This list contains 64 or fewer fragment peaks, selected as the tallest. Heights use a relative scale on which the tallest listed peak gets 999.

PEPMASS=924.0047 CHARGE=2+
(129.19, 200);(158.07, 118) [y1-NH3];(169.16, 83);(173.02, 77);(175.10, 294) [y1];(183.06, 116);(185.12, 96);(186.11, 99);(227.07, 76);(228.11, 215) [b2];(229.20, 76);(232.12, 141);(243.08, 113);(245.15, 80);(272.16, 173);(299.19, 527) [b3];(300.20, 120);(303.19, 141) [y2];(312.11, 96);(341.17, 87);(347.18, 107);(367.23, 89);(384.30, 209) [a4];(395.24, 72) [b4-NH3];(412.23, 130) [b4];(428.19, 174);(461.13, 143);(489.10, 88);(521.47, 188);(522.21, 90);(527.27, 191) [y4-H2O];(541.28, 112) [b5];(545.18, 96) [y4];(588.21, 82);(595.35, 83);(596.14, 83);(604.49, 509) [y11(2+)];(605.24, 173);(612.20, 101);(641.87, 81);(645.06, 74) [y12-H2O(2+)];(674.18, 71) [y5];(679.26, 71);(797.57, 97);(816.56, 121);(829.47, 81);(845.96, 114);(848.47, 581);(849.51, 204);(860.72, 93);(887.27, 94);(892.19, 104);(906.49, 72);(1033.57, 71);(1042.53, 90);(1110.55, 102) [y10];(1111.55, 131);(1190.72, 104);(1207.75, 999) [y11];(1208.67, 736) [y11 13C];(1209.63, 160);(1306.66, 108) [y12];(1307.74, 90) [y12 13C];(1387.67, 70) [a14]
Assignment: INAIEVPPNAGPELEKR [0.99]
PTMs: none
Elemental formula: C81H135N23O26
Precursor mass error: -0.0 ppm
Intensity explained: 48%
From protein: Antibiotic biosynthesis monooxygenase (MSMEI_5928, I7GFE7)
Protein positions: 6-22
Species: Mycolicibacterium smegmatis
Neutral mass: 1845.995 Da
Order not shown by the fragments: I1-N2, P8-P12, L14-E15

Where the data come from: Sampled organism(s): Mycolicibacterium smegmatis. Sample conditions: material: whole cells; medium: Middlebrook 7H9; time: mid-exponential phase (OD600 0.8); genotype: nagA deletion mutant. Proteins were digested with trypsin. Measurements were performed with Orbitrap Fusion as the instrument. MS2 resolution: low (0.5 m/z tolerance).